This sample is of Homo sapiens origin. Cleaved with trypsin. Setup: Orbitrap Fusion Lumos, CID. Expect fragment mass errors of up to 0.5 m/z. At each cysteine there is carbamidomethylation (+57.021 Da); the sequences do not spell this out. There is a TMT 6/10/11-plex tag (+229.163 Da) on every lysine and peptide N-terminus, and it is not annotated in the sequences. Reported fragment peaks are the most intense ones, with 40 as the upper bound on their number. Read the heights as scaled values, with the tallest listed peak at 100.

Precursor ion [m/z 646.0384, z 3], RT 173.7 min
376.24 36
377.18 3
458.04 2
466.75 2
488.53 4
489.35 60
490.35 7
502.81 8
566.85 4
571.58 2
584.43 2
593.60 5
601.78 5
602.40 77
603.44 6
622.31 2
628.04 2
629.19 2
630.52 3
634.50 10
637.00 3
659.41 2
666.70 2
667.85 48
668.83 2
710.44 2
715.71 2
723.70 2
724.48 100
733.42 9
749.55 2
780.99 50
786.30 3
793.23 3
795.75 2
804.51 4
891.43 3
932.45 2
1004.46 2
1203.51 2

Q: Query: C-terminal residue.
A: K, that is, lysine.

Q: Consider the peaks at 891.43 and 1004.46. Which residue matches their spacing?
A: The spacing of 113.03 matches leucine or isoleucine (L/I), whose residue mass is 113.08.

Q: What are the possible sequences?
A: EMISSNIQAMIIK
Probability correct: 99%

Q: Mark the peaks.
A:
- 602.40: y3+
- 489.35: y2+
- 780.99: b12++
- 667.85: b10++ or y10++
- 376.24: y1+
- 733.42: y4+
- 502.81: b7++
- 804.51: y5+
- 566.85: b8++
- 377.18: y1+ M+1
- 891.43: b6+
- 1203.51: b9+
- 1004.46: b7+
- 932.45: y6+
- 584.43: y3-H2O+

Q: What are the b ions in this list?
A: b6, b7, b8, b9 and b12.